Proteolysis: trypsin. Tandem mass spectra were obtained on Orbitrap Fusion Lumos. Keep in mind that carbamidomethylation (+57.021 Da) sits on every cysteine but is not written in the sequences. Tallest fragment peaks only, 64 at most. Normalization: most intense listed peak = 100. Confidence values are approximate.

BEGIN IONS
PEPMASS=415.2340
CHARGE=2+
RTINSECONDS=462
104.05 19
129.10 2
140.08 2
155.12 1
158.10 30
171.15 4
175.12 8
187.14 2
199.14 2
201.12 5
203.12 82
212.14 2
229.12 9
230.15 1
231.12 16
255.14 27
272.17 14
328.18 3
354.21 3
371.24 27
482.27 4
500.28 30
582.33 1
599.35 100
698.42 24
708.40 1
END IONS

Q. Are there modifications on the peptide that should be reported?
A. None.

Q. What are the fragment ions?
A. 104.05 immonium M, 171.15 internal-VV-CO, 175.12 y1+, 199.14 internal-VV, 201.12 internal-DL-CO, 203.12 a2+, 229.12 internal-DL, 231.12 b2+, 255.14 y2-NH3+, 272.17 y2+, 328.18 internal-VDL, 482.27 y4-H2O+, 500.28 y4+, 582.33 y5-NH3+, 599.35 y5+, 698.42 y6+

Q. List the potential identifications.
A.
#1 MVVDLPR, probability 99%

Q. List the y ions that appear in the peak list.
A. y1, y2, y4, y5 and y6.

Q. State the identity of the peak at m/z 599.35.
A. Peak m/z 599.35 -> y5+: the last 5 residues (VDLPR), charge 1+.

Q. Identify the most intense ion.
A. The peak at m/z 599.35 comes from y5+, that is, the last 5 residues (VDLPR), charge 1+.